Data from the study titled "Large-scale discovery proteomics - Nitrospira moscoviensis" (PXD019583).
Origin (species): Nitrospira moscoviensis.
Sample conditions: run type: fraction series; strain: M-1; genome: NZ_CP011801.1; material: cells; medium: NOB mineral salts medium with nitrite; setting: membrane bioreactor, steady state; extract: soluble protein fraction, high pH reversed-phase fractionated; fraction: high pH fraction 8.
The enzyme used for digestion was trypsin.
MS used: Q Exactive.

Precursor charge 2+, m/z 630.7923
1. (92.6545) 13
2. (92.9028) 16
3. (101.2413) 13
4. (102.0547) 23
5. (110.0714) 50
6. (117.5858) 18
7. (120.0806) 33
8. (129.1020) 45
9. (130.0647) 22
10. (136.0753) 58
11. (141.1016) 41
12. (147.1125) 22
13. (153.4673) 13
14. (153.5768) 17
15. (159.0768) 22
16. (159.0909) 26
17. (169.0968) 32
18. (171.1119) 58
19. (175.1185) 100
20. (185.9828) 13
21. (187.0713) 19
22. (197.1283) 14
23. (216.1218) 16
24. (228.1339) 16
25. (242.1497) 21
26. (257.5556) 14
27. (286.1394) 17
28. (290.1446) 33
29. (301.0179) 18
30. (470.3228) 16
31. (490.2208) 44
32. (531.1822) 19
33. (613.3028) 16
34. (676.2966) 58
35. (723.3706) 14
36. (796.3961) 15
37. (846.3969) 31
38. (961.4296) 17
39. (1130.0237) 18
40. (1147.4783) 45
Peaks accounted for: 175.1185: y1; 290.1446: y2; 490.2208: y4; 676.2966: y5; 846.3969: y7; 961.4296: y8; 1147.4783: y10; 171.1119: b2; 286.1394: internal-DGL; 102.0547: imm. E; 159.0909: imm. W
Call: IGEDGLWAEDR
Confidence: high
Formula: C54H81N15O20; Monoisotopic mass: 1259.5782 Da; Precursor error: -6.5 ppm; Explained intensity: 41%; Cleavages seen: 8 of 10; Order not shown by the fragments: G5-L6, A8-E9